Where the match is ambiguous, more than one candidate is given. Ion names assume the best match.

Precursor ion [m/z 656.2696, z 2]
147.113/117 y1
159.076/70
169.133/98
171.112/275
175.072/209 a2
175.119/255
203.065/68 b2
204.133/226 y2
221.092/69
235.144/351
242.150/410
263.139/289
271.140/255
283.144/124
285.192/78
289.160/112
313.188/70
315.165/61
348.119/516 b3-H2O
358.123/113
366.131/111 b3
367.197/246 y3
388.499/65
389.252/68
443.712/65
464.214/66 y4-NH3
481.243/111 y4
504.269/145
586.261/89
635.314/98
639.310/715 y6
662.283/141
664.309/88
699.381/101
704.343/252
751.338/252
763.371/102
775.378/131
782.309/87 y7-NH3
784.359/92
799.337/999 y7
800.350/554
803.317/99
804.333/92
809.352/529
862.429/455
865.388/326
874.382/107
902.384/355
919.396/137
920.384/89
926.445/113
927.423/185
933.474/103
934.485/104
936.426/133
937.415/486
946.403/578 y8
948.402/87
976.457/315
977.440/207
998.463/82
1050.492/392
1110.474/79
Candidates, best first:
1. DSYFC(+57.02)GTNYGK (99%)
Mods: carbamidomethylation on C5; Molecular formula: C57H78N14O20S; Monoisotopic mass: 1310.5238 Da; Precursor mass error: +0.7 ppm; Matched intensity: 30%; Cleavages seen: 8 of 10; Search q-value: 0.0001; Observed mass: 1310.525 Da; Order not shown by the fragments: D1-S2, G6-T7
Likely also present: VYIQFNSGDNR (2+, m/z 656.82): 175.119 y1; 263.139 b2; 289.160 y2; 662.283 y6; 809.352 y7; 937.415 y8; 1050.492 y9

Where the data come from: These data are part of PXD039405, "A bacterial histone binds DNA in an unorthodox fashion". The sample: organism: Bdellovibrio bacteriovorus; material: cells; extract: whole cell extract; method: Q Exactive, HCD, 120 min gradient. Digestion of the proteins employed trypsin. Tandem mass spectra were obtained by HCD.